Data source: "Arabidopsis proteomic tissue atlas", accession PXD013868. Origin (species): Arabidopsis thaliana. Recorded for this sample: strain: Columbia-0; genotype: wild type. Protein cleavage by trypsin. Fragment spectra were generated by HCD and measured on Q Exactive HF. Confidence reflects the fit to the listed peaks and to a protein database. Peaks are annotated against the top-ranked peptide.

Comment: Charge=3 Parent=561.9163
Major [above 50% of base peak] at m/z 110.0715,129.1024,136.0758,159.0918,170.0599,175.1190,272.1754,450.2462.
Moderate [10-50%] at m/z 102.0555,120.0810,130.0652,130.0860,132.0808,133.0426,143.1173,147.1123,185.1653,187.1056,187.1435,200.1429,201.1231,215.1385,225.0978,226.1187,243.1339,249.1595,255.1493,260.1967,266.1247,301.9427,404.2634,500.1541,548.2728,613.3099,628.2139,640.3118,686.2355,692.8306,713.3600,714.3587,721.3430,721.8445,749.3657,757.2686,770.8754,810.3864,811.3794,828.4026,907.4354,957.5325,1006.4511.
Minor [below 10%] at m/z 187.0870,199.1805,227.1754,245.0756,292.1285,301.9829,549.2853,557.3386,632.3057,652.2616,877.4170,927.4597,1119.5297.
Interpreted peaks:
110.0715	imm H
120.0810	imm F
133.0426	imm C(cam)
136.0758	imm Y
159.0918	imm W
175.1190	y1
225.0978	b2
450.2462	y3
500.1541	b4
613.3099	y4
686.2355	b5
714.3587	y5
757.2686	b6
810.3864	y6-H2O
811.3794	y6-NH3
828.4026	y6
927.4597	y7
Peptide call: SHC(cam)DWAVNTYFQR, almost certain
Calculated mass: 1682.7260 Da
Error: +0.7 ppm
Matched intensity: 40%
Bond coverage: 9 of 12
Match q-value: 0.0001
Measured neutral mass: 1682.727 Da
Order not fixed by the main ion series: S1-H2, C3-D4, F11-Q12